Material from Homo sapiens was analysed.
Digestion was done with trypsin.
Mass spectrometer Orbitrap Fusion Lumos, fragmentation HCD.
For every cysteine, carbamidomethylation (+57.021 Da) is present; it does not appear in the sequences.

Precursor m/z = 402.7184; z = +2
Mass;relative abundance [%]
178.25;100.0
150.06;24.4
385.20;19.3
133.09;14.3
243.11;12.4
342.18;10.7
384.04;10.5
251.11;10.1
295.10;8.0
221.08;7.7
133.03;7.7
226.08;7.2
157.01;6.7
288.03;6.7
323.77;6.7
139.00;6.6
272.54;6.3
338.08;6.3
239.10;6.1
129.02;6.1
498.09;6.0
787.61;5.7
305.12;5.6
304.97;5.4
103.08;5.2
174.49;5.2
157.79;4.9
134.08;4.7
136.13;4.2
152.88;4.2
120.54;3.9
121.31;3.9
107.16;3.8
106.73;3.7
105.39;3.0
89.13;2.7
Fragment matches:
y1 150.06
y2 251.11
b2 243.11
b3 342.18
b2-NH3 226.08
Interpretation: NQVVLTM - 0.95
Modified residues: none
Molecular formula: C34H61N9O11S
Calculated mass: 803.4211 Da
Explained intensity: 18%
Bonds covered: 4 of 6
Observed mass: 803.422 Da
Termini: one end was not made by the enzyme